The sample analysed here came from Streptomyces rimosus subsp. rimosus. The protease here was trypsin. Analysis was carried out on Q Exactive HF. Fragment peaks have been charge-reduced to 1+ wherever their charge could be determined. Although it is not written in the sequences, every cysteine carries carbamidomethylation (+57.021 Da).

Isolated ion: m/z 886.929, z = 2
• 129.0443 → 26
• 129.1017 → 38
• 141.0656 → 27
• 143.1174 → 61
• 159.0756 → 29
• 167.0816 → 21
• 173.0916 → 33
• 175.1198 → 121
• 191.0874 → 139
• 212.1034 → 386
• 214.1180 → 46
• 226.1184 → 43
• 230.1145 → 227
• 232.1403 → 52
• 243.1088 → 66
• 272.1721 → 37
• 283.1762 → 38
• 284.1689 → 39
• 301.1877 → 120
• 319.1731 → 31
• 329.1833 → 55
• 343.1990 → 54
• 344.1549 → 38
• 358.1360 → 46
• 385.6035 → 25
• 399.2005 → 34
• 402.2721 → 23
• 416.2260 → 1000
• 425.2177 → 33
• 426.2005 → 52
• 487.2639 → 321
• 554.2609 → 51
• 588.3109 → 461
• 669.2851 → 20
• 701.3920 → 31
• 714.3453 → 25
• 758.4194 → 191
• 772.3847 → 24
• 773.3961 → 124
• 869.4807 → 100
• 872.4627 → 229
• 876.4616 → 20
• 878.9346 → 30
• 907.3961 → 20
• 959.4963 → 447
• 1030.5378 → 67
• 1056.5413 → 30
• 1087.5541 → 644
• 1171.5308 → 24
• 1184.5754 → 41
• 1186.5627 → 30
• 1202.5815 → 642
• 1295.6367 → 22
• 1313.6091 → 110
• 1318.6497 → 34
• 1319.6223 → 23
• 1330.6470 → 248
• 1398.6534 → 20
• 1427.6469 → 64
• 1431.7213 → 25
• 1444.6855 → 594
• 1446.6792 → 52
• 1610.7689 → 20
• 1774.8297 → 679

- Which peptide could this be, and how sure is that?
  GTAVNQDGASNGLTAPSGR (prob. 0.99)

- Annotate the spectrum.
  - 141.0656: b2-H2O
- 159.0756: b2
- 173.0916: int(TA)
- 175.1198: y1
- 212.1034: b3-H2O
- 214.1180: int(VN)
- 230.1145: b3
- 232.1403: y2
- 243.1088: int(NQ)
- 301.1877: a4
- 319.1731: y3
- 329.1833: b4
- 343.1990: int(GLTA)
- 358.1360: int(NQD)
- 399.2005: y4-NH3
- 416.2260: y4
- 425.2177: b5-H2O
- 426.2005: b5-NH3
- 487.2639: y5
- 554.2609: b6-NH3
- 588.3109: y6
- 669.2851: b7-NH3
- 701.3920: y7
- 758.4194: y8
- 772.3847: y16(2+)
- 872.4627: y9
- 959.4963: y10
- 1030.5378: y11
- 1087.5541: y12
- 1184.5754: y13-H2O
- 1202.5815: y13
- 1313.6091: y14-NH3
- 1330.6470: y14
- 1427.6469: y15-NH3
- 1444.6855: y15

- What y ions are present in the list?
  y1, y2, y3, y4, y5, y6, y7, y8, y9, y10, y11, y12, y13, y14, y15 and y16.

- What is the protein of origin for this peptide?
  Erythronolide synthase, modules 1 and 2 (eryA4, A0ABY3YT70), residues 6649 to 6667.

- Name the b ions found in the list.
  b2, b3 and b4.

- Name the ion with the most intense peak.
  m/z 416.2260 is assigned as y4, that is, the last 4 residues (PSGR), charge 1+.